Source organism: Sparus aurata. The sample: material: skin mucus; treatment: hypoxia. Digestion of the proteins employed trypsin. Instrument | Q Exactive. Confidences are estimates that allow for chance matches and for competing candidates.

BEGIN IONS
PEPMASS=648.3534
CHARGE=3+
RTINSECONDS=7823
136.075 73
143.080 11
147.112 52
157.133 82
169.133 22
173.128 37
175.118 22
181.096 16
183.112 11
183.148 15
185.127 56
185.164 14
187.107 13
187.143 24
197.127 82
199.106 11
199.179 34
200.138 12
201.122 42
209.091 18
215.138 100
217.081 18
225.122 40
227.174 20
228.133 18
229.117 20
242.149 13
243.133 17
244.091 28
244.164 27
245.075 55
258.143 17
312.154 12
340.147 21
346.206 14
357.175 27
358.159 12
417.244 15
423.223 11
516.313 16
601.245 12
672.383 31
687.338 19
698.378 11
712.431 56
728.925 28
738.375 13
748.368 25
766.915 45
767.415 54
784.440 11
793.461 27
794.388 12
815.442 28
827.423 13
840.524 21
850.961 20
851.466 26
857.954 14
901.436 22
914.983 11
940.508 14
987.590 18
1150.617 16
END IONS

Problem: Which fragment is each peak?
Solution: 147.112 y1+, 215.138 a2+, 225.122 b2-H2O+, 242.149 internal VAA, 243.133 b2+, 258.143 y2-NH3+, 340.147 b3-H2O+, 346.206 y3+, 357.175 internal ELN, 358.159 b3+, 417.244 y4+, 516.313 y5+, 672.383 y12++, 712.431 y7+, 728.925 y13++, 784.440 y14-H2O++, 840.524 y8+, 850.961 y15++, 851.466 y15++ isotope, 987.590 y9+

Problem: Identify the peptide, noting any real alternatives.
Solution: ELDELNELFKPVVAAQK, probability 99%

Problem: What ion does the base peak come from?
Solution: The peak at m/z 215.138 is the ion a2+, which here means the first 2 residues (EL), charge 1+, minus CO.